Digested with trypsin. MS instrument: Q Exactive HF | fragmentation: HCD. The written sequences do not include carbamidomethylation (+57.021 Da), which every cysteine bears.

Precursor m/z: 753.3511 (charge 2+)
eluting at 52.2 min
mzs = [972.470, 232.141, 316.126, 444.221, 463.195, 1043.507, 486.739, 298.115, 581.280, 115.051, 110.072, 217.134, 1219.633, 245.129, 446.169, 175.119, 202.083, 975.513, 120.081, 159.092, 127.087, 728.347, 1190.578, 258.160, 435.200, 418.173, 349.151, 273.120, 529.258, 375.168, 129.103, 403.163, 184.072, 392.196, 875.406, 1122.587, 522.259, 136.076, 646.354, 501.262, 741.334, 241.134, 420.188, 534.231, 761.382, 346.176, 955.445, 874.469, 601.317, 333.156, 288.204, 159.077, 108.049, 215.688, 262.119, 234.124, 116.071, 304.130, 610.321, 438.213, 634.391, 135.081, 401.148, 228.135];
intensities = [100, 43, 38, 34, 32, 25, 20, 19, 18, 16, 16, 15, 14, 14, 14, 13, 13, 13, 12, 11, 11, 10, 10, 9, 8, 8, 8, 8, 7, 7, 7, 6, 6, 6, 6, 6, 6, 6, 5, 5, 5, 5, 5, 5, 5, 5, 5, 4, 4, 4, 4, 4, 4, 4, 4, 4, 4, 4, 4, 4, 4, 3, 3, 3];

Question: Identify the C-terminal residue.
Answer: Arginine, written R.

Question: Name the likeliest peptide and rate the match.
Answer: [+43.0058]-ASNFAPFFHPDGR
Conf.: good

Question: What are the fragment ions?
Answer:
110.072 → imm. H
115.051 → b1+
120.081 → imm. F
175.119 → y1+
184.072 → b2-H2O+
202.083 → b2+
217.134 → int PF-CO
232.141 → y2+
234.124 → int NF-CO
245.129 → int PF
262.119 → int NF
298.115 → b3-H2O+
316.126 → b3+
333.156 → int NFA
349.151 → int SNF
392.196 → int PFF
420.188 → int SNFA
435.200 → a4+
438.213 → y7++
444.221 → y4+
446.169 → b4-NH3+
463.195 → b4+
486.739 → y8++
522.259 → y9++
529.258 → int PFFH
534.231 → b5+
581.280 → y5+
728.347 → y6+
741.334 → int PFFHPD
955.445 → y8-NH3+
972.470 → y8+
1043.507 → y9+
1190.578 → y10+